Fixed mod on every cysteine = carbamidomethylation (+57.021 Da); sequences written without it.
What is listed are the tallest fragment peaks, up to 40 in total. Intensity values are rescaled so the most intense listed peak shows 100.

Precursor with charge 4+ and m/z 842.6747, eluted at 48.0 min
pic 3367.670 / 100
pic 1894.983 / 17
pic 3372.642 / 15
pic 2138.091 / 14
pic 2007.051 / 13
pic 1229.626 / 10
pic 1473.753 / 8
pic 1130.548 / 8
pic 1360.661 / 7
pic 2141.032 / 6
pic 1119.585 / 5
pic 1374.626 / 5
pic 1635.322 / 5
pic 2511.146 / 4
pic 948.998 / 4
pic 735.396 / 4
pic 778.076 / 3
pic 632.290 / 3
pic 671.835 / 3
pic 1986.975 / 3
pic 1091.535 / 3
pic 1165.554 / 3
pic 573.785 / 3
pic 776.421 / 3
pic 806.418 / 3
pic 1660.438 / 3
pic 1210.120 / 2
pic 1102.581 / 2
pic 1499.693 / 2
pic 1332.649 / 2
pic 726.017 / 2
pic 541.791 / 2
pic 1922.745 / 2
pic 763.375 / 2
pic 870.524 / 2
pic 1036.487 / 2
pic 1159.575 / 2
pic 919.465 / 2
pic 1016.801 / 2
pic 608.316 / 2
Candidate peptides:
- VPQNYKDADVVMLGNLHPLVQSSVLDQMEK	probable, 90%
Elemental formula: C147H239N39O47S2 | Monoisotopic mass: 3366.6952 Da | Mass error: -7.6 ppm | Bonds covered: 10 of 29 | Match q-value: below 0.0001 | Source protein: Sugar or nucleoside kinase, ribokinase family (SAMN05444388_101810, A0A1M5HDD8) | Location: 111-140 | Protein's organism: Flavobacterium johnsoniae
Interpreted peaks:
pic 3367.670 / 100 unassigned
pic 1894.983 / 17 b(17)
pic 3372.642 / 15 unassigned
pic 2138.091 / 14 unassigned
pic 2007.051 / 13 unassigned
pic 1229.626 / 10 b(11)
pic 1473.753 / 8 b(13)
pic 1130.548 / 8 b(10)
pic 1360.661 / 7 b(12)
pic 2141.032 / 6 unassigned
pic 1119.585 / 5 y(20)²⁺
pic 1374.626 / 5 unassigned
pic 1635.322 / 5 unassigned
pic 2511.146 / 4 unassigned
pic 948.998 / 4 unassigned
pic 735.396 / 4 b(20)³⁺
pic 778.076 / 3 b(21)³⁺
pic 632.290 / 3 unassigned
pic 671.835 / 3 b(12)-H2O²⁺
pic 1986.975 / 3 unassigned
pic 1091.535 / 3 unassigned
pic 1165.554 / 3 unassigned
pic 573.785 / 3 y(10)-H2O²⁺
pic 776.421 / 3 unassigned
pic 806.418 / 3 unassigned
pic 1660.438 / 3 unassigned
pic 1210.120 / 2 b(22)²⁺
pic 1102.581 / 2 b(20)²⁺
pic 1499.693 / 2 unassigned
pic 1332.649 / 2 unassigned
pic 726.017 / 2 unassigned
pic 541.791 / 2 unassigned
pic 1922.745 / 2 unassigned
pic 763.375 / 2 y(6)
pic 870.524 / 2 unassigned
pic 1036.487 / 2 y(9)
pic 1159.575 / 2 unassigned
pic 919.465 / 2 y(16)²⁺
pic 1016.801 / 2 unassigned
pic 608.316 / 2 unassigned

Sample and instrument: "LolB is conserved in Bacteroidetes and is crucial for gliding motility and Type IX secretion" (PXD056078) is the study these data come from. Sample from Flavobacterium johnsoniae. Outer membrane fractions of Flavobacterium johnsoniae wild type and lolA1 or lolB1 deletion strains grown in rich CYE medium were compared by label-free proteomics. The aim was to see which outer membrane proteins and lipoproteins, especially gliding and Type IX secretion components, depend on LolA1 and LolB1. Enzyme used for proteolysis: trypsin. Instrument = timsTOF Pro.